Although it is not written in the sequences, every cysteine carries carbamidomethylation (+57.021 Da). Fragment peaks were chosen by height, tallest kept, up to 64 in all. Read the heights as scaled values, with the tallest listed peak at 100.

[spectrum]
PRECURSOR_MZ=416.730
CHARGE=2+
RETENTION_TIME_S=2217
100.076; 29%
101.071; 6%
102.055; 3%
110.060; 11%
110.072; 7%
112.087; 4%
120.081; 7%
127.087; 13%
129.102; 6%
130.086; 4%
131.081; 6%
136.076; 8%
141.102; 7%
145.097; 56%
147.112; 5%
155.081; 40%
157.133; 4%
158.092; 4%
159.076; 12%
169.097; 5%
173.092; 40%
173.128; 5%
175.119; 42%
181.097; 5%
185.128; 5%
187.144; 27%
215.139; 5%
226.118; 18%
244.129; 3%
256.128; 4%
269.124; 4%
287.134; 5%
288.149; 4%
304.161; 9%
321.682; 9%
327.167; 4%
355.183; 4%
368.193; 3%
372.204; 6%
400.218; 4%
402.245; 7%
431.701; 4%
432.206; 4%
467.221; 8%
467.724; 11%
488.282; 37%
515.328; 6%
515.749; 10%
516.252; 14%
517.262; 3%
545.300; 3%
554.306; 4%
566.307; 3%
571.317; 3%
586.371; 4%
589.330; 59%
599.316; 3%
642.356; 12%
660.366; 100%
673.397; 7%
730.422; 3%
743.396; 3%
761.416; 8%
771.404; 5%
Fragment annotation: 175.119 is y1, 304.161 is y2, 488.282 is y4, 589.330 is y5, 660.366 is y6, 761.416 is y7, 173.092 is b2, 244.129 is b3, 158.092 is y1-NH3, 287.134 is y2-NH3, 400.218 is y3-NH3, 571.317 is y5-H2O, 642.356 is y6-H2O, 321.682 is y6-H2O++, 743.396 is y7-H2O, 372.204 is y7-H2O++, 155.081 is b2-H2O, 226.118 is b3-H2O, 327.167 is b4-H2O, 145.097 is a2, 157.133 is internal AL-CO, 185.128 is internal AL, 102.055 is Imm-E, 112.087 is Imm-R-NH3
Peptide: ATATALER (very high)
Theoretical neutral mass: 831.4450 Da
Intensity explained: 63%
Bonds covered: 6 of 7
Protein match: Nesprin-2 (SYNE2, Q8WXH0)
Species: Homo sapiens

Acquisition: Sampled organism(s): Homo sapiens. Recorded for this sample: material: cell line; strain: SNU119. Proteolytic enzyme: trypsin. For these spectra the fragmentation method was HCD.